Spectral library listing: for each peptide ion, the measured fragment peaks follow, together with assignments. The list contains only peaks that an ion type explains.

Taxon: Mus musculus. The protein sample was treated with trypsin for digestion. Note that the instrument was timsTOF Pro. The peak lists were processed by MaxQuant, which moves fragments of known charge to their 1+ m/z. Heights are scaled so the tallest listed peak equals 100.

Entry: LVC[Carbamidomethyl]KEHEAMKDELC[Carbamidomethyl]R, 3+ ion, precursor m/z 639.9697
289.13 ... 1.13 "C[Carbamidomethyl]K internal"
373.19 ... 1.76 "b(3)"
511.74 ... 2.03 "y(8)^2+"
577.27 ... 2.77 "y(4)"
692.30 ... 12.49 "y(5)"
820.40 ... 4.79 "y(6)"
951.44 ... 3.27 "y(7)"
1022.48 ... 2.35 "y(8)"
1151.52 ... 1.53 "y(9)"
1226.59 ... 1.11 "b(10)"
1417.62 ... 5.97 "y(11)"
1545.71 ... 8.53 "y(12)"
1687.73 ... 4.16 "y(13)-18"
1705.74 ... 61.96 "y(13)"
1804.81 ... 12.05 "y(14)"
1917.89 ... 100.00 "p"
Chance of being right: 0.99

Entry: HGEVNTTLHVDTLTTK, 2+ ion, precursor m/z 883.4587
306.12 ... 3.84 "b(3)-18"
324.13 ... 3.08 "b(3)"
349.21 ... 1.02 "y(3)"
423.19 ... 2.73 "b(4)"
537.23 ... 1.95 "b(5)"
563.34 ... 2.36 "y(5)"
593.78 ... 2.04 "b(11)-17^2+"
602.30 ... 1.12 "b(11)^2+"
643.81 ... 3.60 "b(12)-18^2+"
652.83 ... 3.72 "b(12)^2+"
700.35 ... 1.56 "b(13)-18^2+"
739.34 ... 1.83 "b(7)"
750.88 ... 5.40 "b(14)-18^2+"
777.45 ... 2.18 "y(7)"
806.41 ... 1.67 "y(15)-17^2+"
834.41 ... 1.84 "b(8)-18"
852.42 ... 2.29 "b(8)"
914.49 ... 7.11 "y(8)"
1027.57 ... 2.21 "y(9)"
1442.79 ... 1.27 "y(13)"
1501.76 ... 4.94 "b(14)-17"
1765.91 ... 100.00 "p"
Chance of being right: 0.99